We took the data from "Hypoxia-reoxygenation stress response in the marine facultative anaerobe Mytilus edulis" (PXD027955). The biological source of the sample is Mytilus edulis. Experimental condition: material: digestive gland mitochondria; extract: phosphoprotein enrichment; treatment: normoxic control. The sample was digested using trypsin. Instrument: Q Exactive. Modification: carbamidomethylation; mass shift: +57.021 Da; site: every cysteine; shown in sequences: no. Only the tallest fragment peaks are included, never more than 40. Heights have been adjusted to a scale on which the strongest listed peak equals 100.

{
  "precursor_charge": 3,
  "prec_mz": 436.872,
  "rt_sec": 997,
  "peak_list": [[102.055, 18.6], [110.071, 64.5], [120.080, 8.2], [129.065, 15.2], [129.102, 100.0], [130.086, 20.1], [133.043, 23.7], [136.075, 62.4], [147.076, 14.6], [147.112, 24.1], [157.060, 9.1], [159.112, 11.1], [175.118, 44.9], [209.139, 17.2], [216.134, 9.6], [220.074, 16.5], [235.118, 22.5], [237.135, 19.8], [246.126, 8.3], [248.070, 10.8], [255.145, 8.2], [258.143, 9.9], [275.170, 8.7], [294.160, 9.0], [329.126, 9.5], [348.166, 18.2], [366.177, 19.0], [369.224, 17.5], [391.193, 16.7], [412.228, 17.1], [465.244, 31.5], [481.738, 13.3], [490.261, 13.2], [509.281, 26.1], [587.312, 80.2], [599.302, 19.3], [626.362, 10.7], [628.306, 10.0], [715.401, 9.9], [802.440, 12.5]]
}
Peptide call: CSVCSKPVTDR
Confidence: confident
Modified residues: only the fixed ones
Formula: C51H89N17O19S2
Theoretical neutral mass: 1307.5962 Da
Share of listed intensity explained: 30%
Backbone bonds with an ion: 8 of 10
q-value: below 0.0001
From protein: LPP (MEDL_60952, A0A8S3UU64)
Position in protein: 402-412
Species: Mytilus edulis
Order not shown by the fragments: C1-S2, T9-D10
Interpreted peaks: y(1) 175.118, y(3) 391.193, y(4) 490.261, y(5) 587.312, y(5)(2+) 294.160, y(6) 715.401, y(7) 802.440, y(8)(2+) 481.738, b(2) 248.070, b(3)-18 329.126, a(1) 133.043, a(2) 220.074